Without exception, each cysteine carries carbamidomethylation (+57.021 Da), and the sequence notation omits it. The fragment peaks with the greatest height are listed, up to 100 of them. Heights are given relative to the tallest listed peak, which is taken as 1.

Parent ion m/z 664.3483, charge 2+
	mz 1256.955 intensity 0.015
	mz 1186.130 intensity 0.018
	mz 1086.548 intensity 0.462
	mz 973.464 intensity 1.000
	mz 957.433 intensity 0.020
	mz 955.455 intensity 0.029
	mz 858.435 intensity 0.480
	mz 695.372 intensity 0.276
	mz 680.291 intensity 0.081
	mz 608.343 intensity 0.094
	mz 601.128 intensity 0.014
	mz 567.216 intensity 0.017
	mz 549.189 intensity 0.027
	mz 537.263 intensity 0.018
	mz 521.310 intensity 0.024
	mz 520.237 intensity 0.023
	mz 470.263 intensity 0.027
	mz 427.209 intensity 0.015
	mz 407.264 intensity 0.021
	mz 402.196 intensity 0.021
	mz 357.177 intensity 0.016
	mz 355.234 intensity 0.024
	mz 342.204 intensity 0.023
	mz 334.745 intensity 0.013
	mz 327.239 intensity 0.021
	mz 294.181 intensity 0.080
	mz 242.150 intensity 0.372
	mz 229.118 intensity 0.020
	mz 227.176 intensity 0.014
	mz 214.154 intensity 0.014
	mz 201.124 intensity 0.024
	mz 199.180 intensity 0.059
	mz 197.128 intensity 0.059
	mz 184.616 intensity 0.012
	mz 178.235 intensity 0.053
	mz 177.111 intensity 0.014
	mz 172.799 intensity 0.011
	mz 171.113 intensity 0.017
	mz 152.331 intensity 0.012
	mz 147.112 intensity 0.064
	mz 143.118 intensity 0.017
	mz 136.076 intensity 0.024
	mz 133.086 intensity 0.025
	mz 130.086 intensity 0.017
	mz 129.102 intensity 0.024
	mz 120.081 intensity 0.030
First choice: AGLLDYSSNIFK
Confidence: 0.50
Lower-ranked matches: AGLLDYSSNLFK 0.50
These differ only by I and L, which have the same mass.
Assignments (best match):
147.11 y1
294.18 y2
407.26 y3
521.31 y4
608.34 y5
695.37 y6
858.44 y7
973.46 y8
1086.55 y9
242.15 b3
355.23 b4
470.26 b5
129.10 y1-H2O
130.09 y1-NH3
955.46 y8-H2O
214.15 a3
327.24 a4
143.12 internal GL-CO
171.11 internal GL
199.18 internal LL-CO
201.12 internal LD-CO
227.18 internal LL
229.12 internal LD
342.20 internal LLD
402.20 internal SSNI
120.08 immonium F
136.08 immonium Y

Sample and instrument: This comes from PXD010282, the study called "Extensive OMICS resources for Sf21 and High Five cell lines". Species listed for the study: Spodoptera frugiperda and Trichoplusia ni. Experimental condition: strain: High Five; material: cells; extract: tryptic peptides, high pH reversed-phase prefractionated; method: MaxQuant Andromeda peak list, HCD FTMS. The digesting enzyme was trypsin. Multiply charged fragments may be listed at their singly charged m/z, since the data were charge-deconvoluted.